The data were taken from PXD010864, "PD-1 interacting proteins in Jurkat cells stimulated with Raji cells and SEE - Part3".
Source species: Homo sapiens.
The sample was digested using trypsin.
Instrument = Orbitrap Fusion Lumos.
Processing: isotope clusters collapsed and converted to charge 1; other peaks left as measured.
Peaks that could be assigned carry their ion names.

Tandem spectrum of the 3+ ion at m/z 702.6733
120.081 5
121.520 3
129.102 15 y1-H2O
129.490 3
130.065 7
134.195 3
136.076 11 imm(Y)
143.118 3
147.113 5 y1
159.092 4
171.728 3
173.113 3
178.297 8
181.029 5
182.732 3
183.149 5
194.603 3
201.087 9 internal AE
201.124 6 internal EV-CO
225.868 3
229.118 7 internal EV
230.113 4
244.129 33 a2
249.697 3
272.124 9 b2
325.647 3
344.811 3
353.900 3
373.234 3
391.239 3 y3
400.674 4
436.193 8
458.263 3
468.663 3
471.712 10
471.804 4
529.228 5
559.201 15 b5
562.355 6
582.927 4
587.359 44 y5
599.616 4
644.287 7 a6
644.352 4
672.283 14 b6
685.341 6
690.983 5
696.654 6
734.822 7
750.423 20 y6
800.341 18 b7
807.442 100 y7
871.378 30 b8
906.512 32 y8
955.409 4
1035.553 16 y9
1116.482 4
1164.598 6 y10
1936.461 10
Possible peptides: {"[Carbamidomethyl]-DVDDGLQAAEEVGYPVMIK": "60%", "D[Carbamidomethyl]VDDGLQAAEEVGYPVMIK": "10%", "another sequence or form": "30%"}
The peaks do not settle the modification site.